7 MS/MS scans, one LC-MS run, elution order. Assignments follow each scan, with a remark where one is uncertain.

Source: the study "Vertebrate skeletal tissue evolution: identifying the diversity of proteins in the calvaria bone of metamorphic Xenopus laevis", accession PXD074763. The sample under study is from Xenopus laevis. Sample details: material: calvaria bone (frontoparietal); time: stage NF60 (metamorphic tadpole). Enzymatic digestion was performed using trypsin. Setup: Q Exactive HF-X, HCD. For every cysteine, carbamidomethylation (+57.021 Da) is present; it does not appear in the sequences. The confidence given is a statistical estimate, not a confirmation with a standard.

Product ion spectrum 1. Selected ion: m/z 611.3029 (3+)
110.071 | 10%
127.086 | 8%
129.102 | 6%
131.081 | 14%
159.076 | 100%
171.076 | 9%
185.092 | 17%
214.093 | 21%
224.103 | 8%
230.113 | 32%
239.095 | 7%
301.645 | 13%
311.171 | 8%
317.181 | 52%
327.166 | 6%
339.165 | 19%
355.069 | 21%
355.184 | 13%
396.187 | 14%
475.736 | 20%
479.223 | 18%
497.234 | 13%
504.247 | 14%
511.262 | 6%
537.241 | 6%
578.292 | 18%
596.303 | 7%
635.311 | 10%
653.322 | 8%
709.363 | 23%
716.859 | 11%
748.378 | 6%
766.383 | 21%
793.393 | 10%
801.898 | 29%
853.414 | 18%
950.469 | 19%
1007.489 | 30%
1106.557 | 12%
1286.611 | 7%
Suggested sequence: TGAP(+15.99)GPAGTVGPSGPTGHP(+15.99)GK
How sure: fair
Not ruled out: none
Assigned peaks: 159.076 is b2+, 317.181 is y3+, 230.113 is b3+, 1007.489 is y11+, 801.898 is y18++, 709.363 is y7+, 766.383 is y8+, 475.736 is y10++, 339.165 is internal-AP(+15.99)GP, 950.469 is y10+, 479.223 is b6-H2O+, 853.414 is y9+, 185.092 is internal-AP(+15.99), 131.081 is a2+, 504.247 is y11++, 396.187 is internal-P(+15.99)GPAG, 355.184 is y7++, 497.234 is b6+, 1106.557 is y12+, 716.859 is y16++, 110.071 is imm. H, 171.076 is internal-P(+15.99)G, 327.166 is internal-PAGT, 129.102 is y1-H2O+, 748.378 is y8-H2O+, 511.262 is y5+

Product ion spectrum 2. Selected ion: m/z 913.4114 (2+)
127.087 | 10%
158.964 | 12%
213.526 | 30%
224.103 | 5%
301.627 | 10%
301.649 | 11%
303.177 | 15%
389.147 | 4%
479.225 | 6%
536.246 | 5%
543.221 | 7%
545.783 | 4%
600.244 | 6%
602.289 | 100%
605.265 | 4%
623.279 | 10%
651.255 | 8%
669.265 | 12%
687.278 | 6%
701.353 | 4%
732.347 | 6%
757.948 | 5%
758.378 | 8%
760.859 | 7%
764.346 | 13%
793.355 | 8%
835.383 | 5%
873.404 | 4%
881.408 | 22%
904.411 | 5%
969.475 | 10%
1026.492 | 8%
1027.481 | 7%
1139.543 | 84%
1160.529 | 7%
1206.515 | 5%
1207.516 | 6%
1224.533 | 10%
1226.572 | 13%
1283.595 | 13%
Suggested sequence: GPSGPM(+15.99)GSP(+15.99)GPNGVP(+15.99)GEAGR
How sure: tentative
Not ruled out: GPSGP(+15.99)MGSP(+15.99)GPNGVP(+15.99)GEAGR [speculative]
Positional isomers that this scan does not fully resolve.
Assigned peaks, taking the likeliest candidate: 602.289 is y6+, 1139.543 is y12+, 881.408 is p-CH4SO++, 303.177 is y3+, 1226.572 is y13+, 1283.595 is y14+, 764.346 is y16++, 669.265 is b8-H2O+, 969.475 is y10+, 1224.533 is b14+, 127.087 is a2+, 623.279 is b8-CH4SO+, 758.378 is y8+, 1026.492 is y11+, 1160.529 is b14-CH4SO+, 543.221 is b6+, 732.347 is y16-CH4SO++, 1207.516 is b14-H2O+ isotope, 600.244 is b7+, 479.225 is b6-CH4SO+, 687.278 is b8+, 1206.515 is b14-H2O+, 536.246 is b7-CH4SO+, 904.411 is p-H2O++, 224.103 is b3-H2O+, 701.353 is y7+, 389.147 is internal-SGPM(+15.99)

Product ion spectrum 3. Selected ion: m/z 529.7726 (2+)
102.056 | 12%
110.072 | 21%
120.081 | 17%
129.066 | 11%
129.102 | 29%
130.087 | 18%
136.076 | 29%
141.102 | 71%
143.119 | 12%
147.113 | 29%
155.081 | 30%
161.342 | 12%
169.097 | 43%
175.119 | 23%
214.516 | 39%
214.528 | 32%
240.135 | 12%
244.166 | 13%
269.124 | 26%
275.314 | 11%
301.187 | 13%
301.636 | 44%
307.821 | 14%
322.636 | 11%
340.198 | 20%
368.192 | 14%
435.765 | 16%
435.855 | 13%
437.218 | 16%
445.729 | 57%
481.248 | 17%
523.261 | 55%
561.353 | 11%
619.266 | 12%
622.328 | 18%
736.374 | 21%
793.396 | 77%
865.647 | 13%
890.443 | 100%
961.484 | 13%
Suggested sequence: PAPGNVANYR
How sure: firm
Not ruled out: none
Bond coverage: 7 of 9
Assigned peaks: 890.443 is y8+, 793.396 is y7+, 141.102 is a2+, 445.729 is y8++, 523.261 is y4+, 169.097 is b2+, 155.081 is internal-PG, 136.076 is imm. Y, 269.124 is internal-PGN, 175.119 is y1+, 736.374 is y6+, 622.328 is y5+, 481.248 is y9++, 437.218 is b5+, 368.192 is internal-PGNV, 961.484 is y9+

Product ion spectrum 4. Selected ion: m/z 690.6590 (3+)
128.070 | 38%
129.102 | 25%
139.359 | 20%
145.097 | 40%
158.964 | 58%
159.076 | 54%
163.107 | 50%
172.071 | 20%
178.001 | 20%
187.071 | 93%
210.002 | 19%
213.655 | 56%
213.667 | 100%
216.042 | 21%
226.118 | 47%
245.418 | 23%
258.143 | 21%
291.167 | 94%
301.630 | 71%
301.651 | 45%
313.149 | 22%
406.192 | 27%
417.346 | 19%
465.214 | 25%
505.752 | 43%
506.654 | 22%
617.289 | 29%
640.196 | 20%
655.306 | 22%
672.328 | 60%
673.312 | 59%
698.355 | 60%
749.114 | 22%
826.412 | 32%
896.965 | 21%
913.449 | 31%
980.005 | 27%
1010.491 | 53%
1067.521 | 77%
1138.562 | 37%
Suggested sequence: GEAGPAGSTGFAGPSGAAGH(+15.99)NGVK
How sure: speculative
Not ruled out: none
Assigned peaks: 187.071 is b2+, 1067.521 is y12+, 698.355 is y7+, 159.076 is a2+, 1010.491 is y11+, 226.118 is internal-AGP, 505.752 is y11++, 1138.562 is y13+, 826.412 is y9+, 913.449 is y10+, 129.102 is y1-H2O+, 465.214 is b6-H2O+, 313.149 is internal-PAGS

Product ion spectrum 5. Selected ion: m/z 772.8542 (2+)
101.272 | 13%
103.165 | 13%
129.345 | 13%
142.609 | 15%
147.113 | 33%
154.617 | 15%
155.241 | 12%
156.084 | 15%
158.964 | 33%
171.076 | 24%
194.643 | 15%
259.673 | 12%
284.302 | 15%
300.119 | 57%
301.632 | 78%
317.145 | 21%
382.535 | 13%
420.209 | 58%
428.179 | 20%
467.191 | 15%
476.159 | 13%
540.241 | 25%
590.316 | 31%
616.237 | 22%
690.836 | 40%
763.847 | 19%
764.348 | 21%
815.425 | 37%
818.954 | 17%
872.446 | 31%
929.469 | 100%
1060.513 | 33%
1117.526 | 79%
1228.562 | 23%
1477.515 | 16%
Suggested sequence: P(+15.99)GEQGMGGPQGLSGEK
How sure: good
Not ruled out: none
Bond coverage: 10 of 15
Assigned peaks: 929.469 is y10+, 1117.526 is y12+, 420.209 is y4+, 300.119 is b3+, 815.425 is y8+, 1060.513 is y11+, 147.113 is y1+, 590.316 is y6+, 872.446 is y9+, 171.076 is b2+, 1228.562 is y13-NH3+, 616.237 is b6+, 764.348 is p-NH3++, 428.179 is b4+, 763.847 is p-H2O++, 467.191 is b5-H2O+

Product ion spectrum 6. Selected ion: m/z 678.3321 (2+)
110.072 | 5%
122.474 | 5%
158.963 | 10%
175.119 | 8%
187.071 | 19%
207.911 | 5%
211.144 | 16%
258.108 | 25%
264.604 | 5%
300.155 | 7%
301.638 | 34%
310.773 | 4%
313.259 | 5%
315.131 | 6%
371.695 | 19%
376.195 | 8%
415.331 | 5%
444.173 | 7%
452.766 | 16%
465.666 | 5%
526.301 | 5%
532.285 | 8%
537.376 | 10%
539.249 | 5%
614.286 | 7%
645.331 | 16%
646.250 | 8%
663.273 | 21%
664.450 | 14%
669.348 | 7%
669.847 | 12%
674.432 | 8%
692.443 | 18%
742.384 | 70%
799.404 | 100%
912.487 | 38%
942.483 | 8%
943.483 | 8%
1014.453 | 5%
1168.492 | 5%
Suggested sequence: GEAGELGPP(+15.99)GVSGGR
How sure: fair
Not ruled out: none
Assigned peaks: 799.404 is y9+, 742.384 is y8+, 912.487 is y10+, 258.108 is b3+, 371.695 is y8++, 187.071 is b2+, 645.331 is y7+, 532.285 is y6+, 376.195 is y4+, 175.119 is y1+, 444.173 is b5+, 300.155 is internal-GEL, 315.131 is b4+, 539.249 is b6-H2O+

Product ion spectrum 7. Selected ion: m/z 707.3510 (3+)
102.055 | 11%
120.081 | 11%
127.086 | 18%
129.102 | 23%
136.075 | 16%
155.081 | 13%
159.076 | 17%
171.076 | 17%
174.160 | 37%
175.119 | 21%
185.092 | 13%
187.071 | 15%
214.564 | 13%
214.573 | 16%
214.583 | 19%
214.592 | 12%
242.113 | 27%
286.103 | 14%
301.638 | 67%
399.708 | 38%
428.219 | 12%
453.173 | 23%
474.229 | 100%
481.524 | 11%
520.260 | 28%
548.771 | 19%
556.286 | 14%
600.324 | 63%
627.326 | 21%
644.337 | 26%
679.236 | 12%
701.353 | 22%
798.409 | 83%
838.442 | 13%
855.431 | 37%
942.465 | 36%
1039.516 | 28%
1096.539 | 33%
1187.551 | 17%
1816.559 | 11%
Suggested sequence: GEP(+15.99)GAAGLNGALGPSGPGGIP(+15.99)GER
How sure: speculative
Not ruled out: none
Assigned peaks: 474.229 is y4+, 798.409 is y8+, 399.708 is y8++, 855.431 is y9+, 942.465 is y10+, 1096.539 is y12+, 520.260 is y11++, 1039.516 is y11+, 242.113 is internal-P(+15.99)GA, 644.337 is y6+, 701.353 is y7+, 175.119 is y1+, 548.771 is y12++, 127.086 is internal-GP-CO, 159.076 is a2+, 171.076 is internal-P(+15.99)G, 187.071 is b2+, 155.081 is internal-GP, 185.092 is internal-PS, 428.219 is y9++, 102.055 is imm. E